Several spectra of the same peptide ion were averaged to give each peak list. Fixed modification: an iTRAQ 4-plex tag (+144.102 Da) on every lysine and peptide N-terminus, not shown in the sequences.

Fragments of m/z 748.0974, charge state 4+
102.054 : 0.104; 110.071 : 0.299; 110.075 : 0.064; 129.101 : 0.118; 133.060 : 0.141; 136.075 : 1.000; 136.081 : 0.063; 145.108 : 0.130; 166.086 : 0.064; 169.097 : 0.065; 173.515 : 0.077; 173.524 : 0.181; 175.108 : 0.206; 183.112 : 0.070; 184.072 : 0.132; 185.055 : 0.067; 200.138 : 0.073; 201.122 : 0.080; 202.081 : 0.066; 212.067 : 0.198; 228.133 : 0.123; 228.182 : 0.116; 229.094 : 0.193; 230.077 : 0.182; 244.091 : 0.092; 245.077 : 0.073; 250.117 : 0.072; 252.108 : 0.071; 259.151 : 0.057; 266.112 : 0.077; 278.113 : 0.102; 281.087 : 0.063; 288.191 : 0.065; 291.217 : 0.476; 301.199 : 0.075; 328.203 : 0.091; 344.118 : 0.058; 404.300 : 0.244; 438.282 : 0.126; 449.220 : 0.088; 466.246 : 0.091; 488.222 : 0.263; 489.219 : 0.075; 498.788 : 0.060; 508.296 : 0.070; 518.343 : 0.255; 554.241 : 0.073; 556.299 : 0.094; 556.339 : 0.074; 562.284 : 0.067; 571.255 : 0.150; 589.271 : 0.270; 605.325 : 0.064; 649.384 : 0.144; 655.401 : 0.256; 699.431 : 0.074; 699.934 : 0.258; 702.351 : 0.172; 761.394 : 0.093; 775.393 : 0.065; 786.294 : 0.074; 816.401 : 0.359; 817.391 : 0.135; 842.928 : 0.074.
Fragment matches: y1 291.217; y2 404.300; y3 518.343; y4 655.401; y4^2 328.203; y7^2 498.788; y8^2 556.299; b1 259.151; b3 488.222; b4 589.271; b5 702.351; b6 816.401; y12-H3PO4^2 761.394; y13-H3PO4^2 842.928; b4-H2O 571.255; internal LN-CO 200.138; internal ND-CO 202.081; internal LN 228.133; internal NN 229.094; internal ND 230.077; internal NY-CO 250.117; internal HN 252.108; internal NY 278.113; internal DNN 344.118; H immonium 110.071; Y immonium 136.075; intact tag 145.108; b3+i 489.219; b6+i 817.391
Likeliest peptide: NNDTLNYNNYS(ph)NNIDNNIHNLK (prob. 0.95)
Modified residues: phosphorylation on S11
Theoretical neutral mass: 2988.3607 Da
Explained intensity: 61%
Residues whose order the peaks leave open: N2-D3, Y7-I14, N16-I18

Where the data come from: Source species: Plasmodium falciparum. MS2 fragmentation method: HCD.